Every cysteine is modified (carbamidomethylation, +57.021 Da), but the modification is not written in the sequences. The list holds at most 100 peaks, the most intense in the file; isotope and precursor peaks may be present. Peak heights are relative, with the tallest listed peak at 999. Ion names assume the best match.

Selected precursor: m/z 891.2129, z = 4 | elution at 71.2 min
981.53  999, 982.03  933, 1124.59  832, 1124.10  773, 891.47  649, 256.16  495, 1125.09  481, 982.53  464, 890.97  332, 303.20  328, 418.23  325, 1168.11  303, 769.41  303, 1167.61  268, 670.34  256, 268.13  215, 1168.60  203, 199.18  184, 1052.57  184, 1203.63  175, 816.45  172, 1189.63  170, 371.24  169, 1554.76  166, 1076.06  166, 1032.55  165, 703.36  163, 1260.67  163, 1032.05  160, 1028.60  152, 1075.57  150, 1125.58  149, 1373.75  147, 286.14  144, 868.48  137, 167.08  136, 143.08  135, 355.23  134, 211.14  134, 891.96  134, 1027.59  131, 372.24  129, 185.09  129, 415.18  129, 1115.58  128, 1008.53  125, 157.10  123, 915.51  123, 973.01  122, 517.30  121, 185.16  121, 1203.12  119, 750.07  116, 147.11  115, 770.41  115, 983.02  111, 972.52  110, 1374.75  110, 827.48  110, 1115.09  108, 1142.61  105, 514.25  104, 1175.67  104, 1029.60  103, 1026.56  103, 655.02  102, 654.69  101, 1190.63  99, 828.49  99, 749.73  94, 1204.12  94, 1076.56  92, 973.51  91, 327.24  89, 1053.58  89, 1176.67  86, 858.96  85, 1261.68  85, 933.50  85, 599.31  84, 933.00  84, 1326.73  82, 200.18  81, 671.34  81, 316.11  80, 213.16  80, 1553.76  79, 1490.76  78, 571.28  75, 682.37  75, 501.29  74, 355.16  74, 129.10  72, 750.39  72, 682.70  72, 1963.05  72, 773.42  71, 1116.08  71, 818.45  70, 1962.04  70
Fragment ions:
ion	m/z
y1-H2O	129.10
b2	143.08
y1	147.11
internal VG	157.10
internal SP-H2O	167.08
internal SP	185.09
internal LV-CO	185.16
internal LV	213.16
b3	256.16
internal DAV	286.14
y3	303.20
internal EDA	316.11
a4	327.24
b4	355.23
internal VEDA	415.18
y4	418.23
y5	517.30
b6	599.31
y19(3+)	654.69
y19(3+)+i	655.02
b7	670.34
b7+i	671.34
y7	703.36
y22(3+)	749.73
y22(3+)+i	750.07
y22(3+)+2i	750.39
b8	769.41
b8+i	770.41
y8	816.45
y15(2+)	818.45
b9	868.48
y9	915.51
y18(2+)	933.00
y18(2+)+i	933.50
y19-H2O(2+)	972.52
y19-H2O(2+)+i	973.01
y19(2+)	981.53
y19(2+)+i	982.03
y19(2+)+2i	982.53
y19(2+)+3i	983.02
b11-H2O	1008.53
b11	1026.56
y20(2+)	1032.05
y20(2+)+i	1032.55
y10	1052.57
y10+i	1053.58
y21(2+)	1075.57
y21(2+)+i	1076.06
y21(2+)+2i	1076.56
y22-H2O(2+)	1115.09
y22-H2O(2+)+i	1115.58
y22-H2O(2+)+2i	1116.08
y22(2+)	1124.10
y22(2+)+i	1124.59
y22(2+)+2i	1125.09
y22(2+)+3i	1125.58
y23(2+)	1167.61
y23(2+)+i	1168.11
y23(2+)+2i	1168.60
y11	1189.63
y11+i	1190.63
y24(2+)	1203.12
y24(2+)+i	1203.63
y24(2+)+2i	1204.12
y12	1260.67
y12+i	1261.68
y13	1373.75
y13+i	1374.75
y19	1962.04
y19+i	1963.05
Proposed peptides:
#1 AALVEDAVVGTMASPSTPGTAYVLAHHVLGEVN[+0.9840]GVK 99%
Theoretical neutral mass: 3560.8185 Da
Precursor error: +1.1 ppm
Matched intensity: 77%
Backbone bonds with an ion: 27 of 35
Precursor neutral mass: 3560.822 Da

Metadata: Experimental condition: organism: Metallosphaera javensis; material: whole cells; treatment: none (host monoculture). For digestion, trypsin was used. Mass spectrometer Orbitrap Exploris 480, fragmentation HCD.